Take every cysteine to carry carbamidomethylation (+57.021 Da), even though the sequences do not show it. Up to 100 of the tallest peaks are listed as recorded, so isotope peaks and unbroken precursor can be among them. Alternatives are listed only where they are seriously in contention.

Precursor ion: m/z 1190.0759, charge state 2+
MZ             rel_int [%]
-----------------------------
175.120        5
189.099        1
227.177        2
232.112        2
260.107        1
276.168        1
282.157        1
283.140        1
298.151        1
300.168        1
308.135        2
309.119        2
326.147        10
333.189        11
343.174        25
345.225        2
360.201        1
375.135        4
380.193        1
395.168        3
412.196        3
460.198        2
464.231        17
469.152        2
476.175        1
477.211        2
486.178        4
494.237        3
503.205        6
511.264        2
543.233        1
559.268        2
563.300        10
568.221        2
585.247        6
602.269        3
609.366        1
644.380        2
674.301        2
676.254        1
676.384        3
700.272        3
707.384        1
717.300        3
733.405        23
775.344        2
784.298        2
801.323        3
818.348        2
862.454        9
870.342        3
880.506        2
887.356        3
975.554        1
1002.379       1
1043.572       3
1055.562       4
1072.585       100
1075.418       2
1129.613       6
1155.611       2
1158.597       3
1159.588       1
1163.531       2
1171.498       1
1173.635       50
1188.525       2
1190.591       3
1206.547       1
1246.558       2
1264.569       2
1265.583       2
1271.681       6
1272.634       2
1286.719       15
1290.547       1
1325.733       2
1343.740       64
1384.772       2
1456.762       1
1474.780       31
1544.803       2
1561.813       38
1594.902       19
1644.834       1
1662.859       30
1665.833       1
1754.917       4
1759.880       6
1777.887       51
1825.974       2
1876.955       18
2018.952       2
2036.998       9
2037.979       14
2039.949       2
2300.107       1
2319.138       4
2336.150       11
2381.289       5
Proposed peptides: {"NGK(carb)CVDTSMGLTPLEGLVMGTR": "90%"}
Chemical formula: C97H167N29O34S3; Intensity explained: 77%; Bonds covered: 18 of 21; Source protein: Acetate kinase (ackA, A0ABD0BSG2); Species: Enterobacter cloacae; Residues whose order the peaks leave open: N1-K3, P13-L14
Fragment ions:
  175.120 y(1)
  232.112 CV-CO internal
  260.107 CV internal
  276.168 y(2)
  326.147 b(3)-NH3
  333.189 y(3)
  343.174 b(3)
  375.135 CVD internal
  464.231 y(4)
  486.178 b(4)-NH3
  503.205 b(4)
  563.300 y(5)
  585.247 b(5)-NH3
  602.269 b(5)
  609.366 PLEGLV internal
  676.384 y(6)
  700.272 b(6)-NH3
  717.300 b(6)
  733.405 y(7)
  801.323 b(7)-NH3
  818.348 b(7)
  862.454 y(8)
  1055.562 y(10)-NH3
  1072.585 y(10)
  1173.635 y(11)
  1286.719 y(12)
  1290.547 b(12)-NH3
  1325.733 y(13)-H2O
  1343.740 y(13)
  1456.762 y(14)-H2O
  1474.780 y(14)
  1561.813 y(15)
  1662.859 y(16)
  1759.880 y(17)-H2O
  1777.887 y(17)
  1876.955 y(18)
  2036.998 y(19)

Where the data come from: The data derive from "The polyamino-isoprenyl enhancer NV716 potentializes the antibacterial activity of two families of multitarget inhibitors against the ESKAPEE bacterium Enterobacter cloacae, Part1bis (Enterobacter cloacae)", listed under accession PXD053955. The biological material was derived from Enterobacter cloacae. Enzyme used for proteolysis: trypsin. Instrument for these spectra: Q Exactive Plus. Note that fragments of known charge are reported as if singly charged.